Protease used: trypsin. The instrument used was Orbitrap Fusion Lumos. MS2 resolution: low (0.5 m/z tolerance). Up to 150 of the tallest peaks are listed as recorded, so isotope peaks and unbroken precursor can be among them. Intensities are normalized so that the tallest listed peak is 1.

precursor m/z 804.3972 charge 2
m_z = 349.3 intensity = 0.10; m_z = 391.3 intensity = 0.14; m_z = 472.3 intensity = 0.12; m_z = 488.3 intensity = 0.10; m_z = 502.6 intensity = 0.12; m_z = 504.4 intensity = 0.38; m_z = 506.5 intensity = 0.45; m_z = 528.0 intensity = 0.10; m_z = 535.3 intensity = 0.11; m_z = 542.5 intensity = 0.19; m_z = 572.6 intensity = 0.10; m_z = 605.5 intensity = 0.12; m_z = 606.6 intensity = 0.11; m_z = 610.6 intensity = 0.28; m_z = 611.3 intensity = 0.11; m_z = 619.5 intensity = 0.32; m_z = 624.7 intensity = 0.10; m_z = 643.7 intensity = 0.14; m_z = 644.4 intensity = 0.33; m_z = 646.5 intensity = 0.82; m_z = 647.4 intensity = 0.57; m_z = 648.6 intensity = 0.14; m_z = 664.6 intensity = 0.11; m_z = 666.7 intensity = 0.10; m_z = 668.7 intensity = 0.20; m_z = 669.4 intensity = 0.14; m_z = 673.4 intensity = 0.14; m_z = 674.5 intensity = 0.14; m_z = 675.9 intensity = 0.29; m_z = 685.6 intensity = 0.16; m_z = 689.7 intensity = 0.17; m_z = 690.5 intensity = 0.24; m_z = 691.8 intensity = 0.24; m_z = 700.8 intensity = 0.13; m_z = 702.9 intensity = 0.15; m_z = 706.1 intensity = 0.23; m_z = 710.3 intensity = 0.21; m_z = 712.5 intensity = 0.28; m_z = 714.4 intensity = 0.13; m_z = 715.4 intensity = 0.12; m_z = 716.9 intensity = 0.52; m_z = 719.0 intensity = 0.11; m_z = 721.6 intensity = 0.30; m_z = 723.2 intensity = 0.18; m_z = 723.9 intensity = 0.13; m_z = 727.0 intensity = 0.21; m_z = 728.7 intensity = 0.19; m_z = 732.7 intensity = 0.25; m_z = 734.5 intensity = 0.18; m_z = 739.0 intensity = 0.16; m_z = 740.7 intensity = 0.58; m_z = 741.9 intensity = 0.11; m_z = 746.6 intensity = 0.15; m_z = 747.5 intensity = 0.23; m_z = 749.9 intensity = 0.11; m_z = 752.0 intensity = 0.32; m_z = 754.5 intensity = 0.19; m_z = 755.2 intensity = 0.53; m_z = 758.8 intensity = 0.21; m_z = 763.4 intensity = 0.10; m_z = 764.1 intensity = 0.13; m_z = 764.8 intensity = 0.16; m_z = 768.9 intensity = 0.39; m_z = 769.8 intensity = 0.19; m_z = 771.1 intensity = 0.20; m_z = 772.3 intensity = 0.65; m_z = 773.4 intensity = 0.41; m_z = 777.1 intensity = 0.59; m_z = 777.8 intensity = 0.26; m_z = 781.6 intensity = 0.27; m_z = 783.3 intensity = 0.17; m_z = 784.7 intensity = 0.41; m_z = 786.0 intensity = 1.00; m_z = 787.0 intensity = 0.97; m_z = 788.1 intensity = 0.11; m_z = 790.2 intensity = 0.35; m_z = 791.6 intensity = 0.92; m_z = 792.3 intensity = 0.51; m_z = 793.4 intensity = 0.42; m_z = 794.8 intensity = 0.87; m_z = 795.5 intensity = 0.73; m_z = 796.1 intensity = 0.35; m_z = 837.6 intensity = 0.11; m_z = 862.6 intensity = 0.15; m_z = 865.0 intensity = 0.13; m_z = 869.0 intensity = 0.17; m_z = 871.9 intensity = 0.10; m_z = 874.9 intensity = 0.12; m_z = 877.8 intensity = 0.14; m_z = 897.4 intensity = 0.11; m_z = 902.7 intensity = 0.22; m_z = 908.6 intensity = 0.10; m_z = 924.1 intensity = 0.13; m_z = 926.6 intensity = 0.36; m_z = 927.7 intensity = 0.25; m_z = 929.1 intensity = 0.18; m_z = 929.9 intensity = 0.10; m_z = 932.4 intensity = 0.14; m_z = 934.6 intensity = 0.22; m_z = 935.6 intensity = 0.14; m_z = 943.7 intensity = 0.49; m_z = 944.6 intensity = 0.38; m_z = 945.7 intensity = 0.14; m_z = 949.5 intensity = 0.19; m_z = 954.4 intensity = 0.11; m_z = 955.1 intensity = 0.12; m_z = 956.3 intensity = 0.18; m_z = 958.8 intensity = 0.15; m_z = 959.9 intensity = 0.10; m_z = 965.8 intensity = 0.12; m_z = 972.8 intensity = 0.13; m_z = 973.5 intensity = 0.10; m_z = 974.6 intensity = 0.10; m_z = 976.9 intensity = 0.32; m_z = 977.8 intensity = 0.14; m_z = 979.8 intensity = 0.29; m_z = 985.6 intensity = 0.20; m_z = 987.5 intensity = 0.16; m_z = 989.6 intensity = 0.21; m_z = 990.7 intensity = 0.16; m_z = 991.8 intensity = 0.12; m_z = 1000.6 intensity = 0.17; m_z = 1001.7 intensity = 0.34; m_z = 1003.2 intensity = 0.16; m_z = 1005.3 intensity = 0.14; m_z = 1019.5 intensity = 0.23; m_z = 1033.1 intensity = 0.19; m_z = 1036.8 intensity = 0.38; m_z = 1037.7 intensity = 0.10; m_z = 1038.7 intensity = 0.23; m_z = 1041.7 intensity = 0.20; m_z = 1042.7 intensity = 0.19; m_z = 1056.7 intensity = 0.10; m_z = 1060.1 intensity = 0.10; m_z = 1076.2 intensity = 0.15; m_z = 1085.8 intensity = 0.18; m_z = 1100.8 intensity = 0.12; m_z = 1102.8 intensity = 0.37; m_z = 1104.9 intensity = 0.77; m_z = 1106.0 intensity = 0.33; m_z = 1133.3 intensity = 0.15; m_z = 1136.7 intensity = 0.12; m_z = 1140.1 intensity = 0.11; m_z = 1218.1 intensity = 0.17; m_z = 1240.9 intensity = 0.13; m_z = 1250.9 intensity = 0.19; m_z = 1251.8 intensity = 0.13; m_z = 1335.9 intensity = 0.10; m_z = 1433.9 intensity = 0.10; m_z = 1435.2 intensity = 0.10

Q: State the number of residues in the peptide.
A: Length: 14 residues.

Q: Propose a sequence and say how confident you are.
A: {"DM[Oxidation]QIQNATAIM[Oxidation]IAR": "confident, 99%"}

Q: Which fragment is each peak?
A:
391.3  b3
504.4  b4
506.5  y4
619.5  y5
690.5  y6
791.6  y7
795.5  parent-H2O(2+)
862.6  y8
989.6  b9
990.7  b9 13C
1102.8  b10
1104.9  y10
1106.0  y10 13C
1433.9  b13

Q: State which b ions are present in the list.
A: b3, b4, b9, b10 and b13.

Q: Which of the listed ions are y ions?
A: y4, y5, y6, y7, y8 and y10.